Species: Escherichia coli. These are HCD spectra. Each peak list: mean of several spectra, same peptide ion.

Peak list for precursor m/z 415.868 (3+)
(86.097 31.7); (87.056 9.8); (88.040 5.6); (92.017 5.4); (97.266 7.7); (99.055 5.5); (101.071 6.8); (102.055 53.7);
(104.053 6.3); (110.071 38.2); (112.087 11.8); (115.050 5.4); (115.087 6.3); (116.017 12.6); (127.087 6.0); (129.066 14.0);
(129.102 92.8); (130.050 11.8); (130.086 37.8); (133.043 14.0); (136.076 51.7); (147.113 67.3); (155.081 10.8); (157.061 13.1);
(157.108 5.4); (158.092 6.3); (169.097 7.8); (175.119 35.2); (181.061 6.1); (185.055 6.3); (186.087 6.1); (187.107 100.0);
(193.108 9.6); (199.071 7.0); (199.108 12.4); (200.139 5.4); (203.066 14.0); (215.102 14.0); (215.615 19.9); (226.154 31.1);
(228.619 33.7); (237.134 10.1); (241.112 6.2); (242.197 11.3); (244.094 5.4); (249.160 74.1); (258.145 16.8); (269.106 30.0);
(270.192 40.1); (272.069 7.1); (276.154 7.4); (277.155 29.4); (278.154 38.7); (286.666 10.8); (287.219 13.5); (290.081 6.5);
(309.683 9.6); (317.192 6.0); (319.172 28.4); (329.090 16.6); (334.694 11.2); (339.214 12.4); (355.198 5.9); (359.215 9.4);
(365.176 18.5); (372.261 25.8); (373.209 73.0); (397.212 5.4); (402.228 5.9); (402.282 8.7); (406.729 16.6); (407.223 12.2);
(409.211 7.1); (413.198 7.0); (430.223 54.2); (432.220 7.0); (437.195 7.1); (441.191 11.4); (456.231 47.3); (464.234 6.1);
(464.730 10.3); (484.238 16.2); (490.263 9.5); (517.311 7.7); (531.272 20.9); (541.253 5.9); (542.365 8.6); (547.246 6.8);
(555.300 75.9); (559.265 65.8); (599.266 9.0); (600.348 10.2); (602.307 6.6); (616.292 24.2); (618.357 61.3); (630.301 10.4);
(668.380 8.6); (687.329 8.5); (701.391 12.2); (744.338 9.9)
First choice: RLC[+57.0215]EANEPEK
Confidence in the match: confident, 99%
Elemental formula: C50H84N16O19S; Monoisotopic mass: 1244.5819 Da; Explained intensity: 44%; Bond coverage: 8 of 9; Protein: Uncharacterized protein YebO (yebO, P64499)
Peak annotations: 86.097 L/I immonium | 87.056 N immonium | 102.055 E immonium | 112.087 R-NH3 immonium | 127.087 b2-NH3++ | 129.102 y1-H2O | 130.086 y1-NH3 | 133.043 C(cam) immonium | 147.113 y1 | 187.107 y3++ | 215.615 b3++ | 242.197 a2 | 258.145 y2-H2O | 270.192 b2 | 276.154 y2 | 355.198 y3-H2O | 373.209 y3 | 402.228 a3 | 413.198 b3-NH3 | 430.223 b3 | 437.195 b7++ | 484.238 y4-H2O | 531.272 a4 | 541.253 b4-H2O | 559.265 b4 | 599.266 y5-NH3 | 602.307 a5 | 616.292 y5 | 630.301 b5 | 687.329 y6 | 744.338 b6